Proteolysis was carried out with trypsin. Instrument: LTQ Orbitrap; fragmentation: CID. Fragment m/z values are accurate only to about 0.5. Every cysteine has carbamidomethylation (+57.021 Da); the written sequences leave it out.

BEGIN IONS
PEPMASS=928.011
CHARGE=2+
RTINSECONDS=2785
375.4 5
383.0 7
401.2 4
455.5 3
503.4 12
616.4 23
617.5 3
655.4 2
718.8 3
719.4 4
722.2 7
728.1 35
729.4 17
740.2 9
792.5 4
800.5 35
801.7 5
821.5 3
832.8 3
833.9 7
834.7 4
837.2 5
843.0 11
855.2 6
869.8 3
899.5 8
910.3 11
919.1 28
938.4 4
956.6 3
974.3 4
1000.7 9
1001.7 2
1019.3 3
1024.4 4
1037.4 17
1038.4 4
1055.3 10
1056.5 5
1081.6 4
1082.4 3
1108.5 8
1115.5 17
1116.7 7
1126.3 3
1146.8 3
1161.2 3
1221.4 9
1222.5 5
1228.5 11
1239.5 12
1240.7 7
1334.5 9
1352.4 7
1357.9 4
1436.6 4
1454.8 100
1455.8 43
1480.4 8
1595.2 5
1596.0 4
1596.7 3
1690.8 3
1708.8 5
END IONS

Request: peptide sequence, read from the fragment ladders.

The neutral mass is 1854.007 Da for the 2+ precursor at m/z 928.011.

y series, read from the C-terminus, beginning at water plus a proton (19.018):
y? 375.4: +356.4 = a gap that this step does not resolve
y? 503.4: +128.0 = K/Q
y? 616.4: +113.0 = L/I
y? 729.4: +113.0 = L/I
y? 800.5: +71.1 = A
y? 899.5: +99.0 = V
y? 1000.7: +101.2 = T
y? 1115.5: +114.8 = D
y? 1228.5: +113.0 = L/I
y? 1357.9: +129.4 = E
y? 1454.8: +96.9 = P
Gap from the last y ion to MH+: 400.2 = a gap that this step does not resolve

b series, reading in from the N-terminus, initial value a proton (1.007):
b? 401.2: +400.2 = a gap that this step does not resolve
b? 740.2: +339.0 = a gap that this step does not resolve
b? 855.2: +115.0 = D
b? 1055.3: +200.1 = a gap, perhaps A + E, or L/I + S, or T + V
b? 1239.5: +184.2 = a gap, perhaps A + L/I, or P + S
b? 1708.8: +469.3 = a gap that this step does not resolve
Step from the last b ion to MH+ less water: 128.2 = K/Q

Given the precursor mass, the b ion at 1708.8 and the y ion at 375.4 break bonds that are 228.2 apart: a gap, perhaps D + L/I, or E + V, or M + P, or N + N

What the steps support is (400.2 Da)PELDTVALL(K/Q)(228.2 Da)(K/Q); they leave the rest open. Each L may be isoleucine.

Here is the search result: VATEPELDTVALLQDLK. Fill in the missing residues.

- VATE: calculated 400.196, observed 400.2
- DL: calculated 228.111, observed 228.2
Total: 1853.999 Da calculated, 1854.007 Da from the precursor.

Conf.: confident, 99%
Fragment annotation:
| m/z | ion |
|---|---|
| 375.4 | y3 |
| 383.0 | b4-H2O |
| 401.2 | b4 |
| 503.4 | y4 |
| 616.4 | y5 |
| 617.5 | y5 M+1 |
| 722.2 | b7-H2O |
| 728.1 | y13 2+ |
| 729.4 | y6 |
| 740.2 | b7 |
| 792.5 | y14 2+ |
| 800.5 | y7 |
| 801.7 | y7 M+1 |
| 837.2 | b8-H2O |
| 843.0 | y15 2+ |
| 855.2 | b8 |
| 899.5 | y8 |
| 919.1 | parent-H2O 2+ |
| 938.4 | b9-H2O |
| 1000.7 | y9 |
| 1001.7 | y9 M+1 |
| 1037.4 | b10-H2O |
| 1038.4 | b10-H2O M+1 |
| 1055.3 | b10 |
| 1056.5 | b10 M+1 |
| 1108.5 | b11-H2O |
| 1115.5 | y10 |
| 1116.7 | y10 M+1 |
| 1221.4 | b12-H2O |
| 1222.5 | b12-H2O M+1 |
| 1228.5 | y11 |
| 1239.5 | b12 |
| 1240.7 | b12 M+1 |
| 1334.5 | b13-H2O |
| 1357.9 | y12 |
| 1454.8 | y13 |
| 1455.8 | y13 M+1 |
| 1690.8 | b16-H2O |
| 1708.8 | b16 |